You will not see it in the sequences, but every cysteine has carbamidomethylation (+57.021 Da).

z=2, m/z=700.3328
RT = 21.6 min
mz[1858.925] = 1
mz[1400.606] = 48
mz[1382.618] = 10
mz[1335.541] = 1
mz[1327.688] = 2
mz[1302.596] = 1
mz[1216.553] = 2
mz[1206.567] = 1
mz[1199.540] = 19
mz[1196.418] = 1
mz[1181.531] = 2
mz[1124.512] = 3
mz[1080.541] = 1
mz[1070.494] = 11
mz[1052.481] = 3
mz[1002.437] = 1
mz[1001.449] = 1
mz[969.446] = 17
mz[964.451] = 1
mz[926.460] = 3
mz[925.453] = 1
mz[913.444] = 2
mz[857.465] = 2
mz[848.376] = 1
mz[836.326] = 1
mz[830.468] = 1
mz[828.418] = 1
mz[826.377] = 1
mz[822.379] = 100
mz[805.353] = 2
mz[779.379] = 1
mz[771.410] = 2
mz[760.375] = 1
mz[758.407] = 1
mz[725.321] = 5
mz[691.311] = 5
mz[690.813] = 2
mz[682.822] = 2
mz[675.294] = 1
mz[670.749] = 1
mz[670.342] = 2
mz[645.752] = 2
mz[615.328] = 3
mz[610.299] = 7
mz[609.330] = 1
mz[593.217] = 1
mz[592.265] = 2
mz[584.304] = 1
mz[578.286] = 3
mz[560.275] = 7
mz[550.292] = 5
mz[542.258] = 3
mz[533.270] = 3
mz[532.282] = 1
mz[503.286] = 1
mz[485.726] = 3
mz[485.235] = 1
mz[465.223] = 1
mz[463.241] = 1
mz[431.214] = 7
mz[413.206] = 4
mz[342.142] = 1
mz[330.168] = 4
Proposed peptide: SIETFPDGYNTR
Probability correct: 99%
Other candidates: none found
Calculated monoisotopic mass: 1398.6416 Da; Mass error: +6.8 ppm; Cleavages seen: 6 of 11; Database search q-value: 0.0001; Residues whose order the peaks leave open: S1-I2, G8-R12
Peak labels: 822.379: y7 | 1199.540: y10 | 969.446: y8 | 1070.494: y9 | 560.275: b5-H2O | 610.299: y5 | 431.214: b4 | 725.321: y6 | 550.292: a5 | 413.206: b4-H2O | 330.168: b3 | 1052.481: y9-H2O | 578.286: b5 | 805.353: y7-NH3 | 1181.531: y10-H2O | 485.235: y8^2

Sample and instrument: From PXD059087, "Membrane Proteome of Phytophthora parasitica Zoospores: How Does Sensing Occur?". The analysed material came from Phytophthora nicotianae. Proteins were proteolysed with trypsin. These spectra were measured on timsTOF Pro.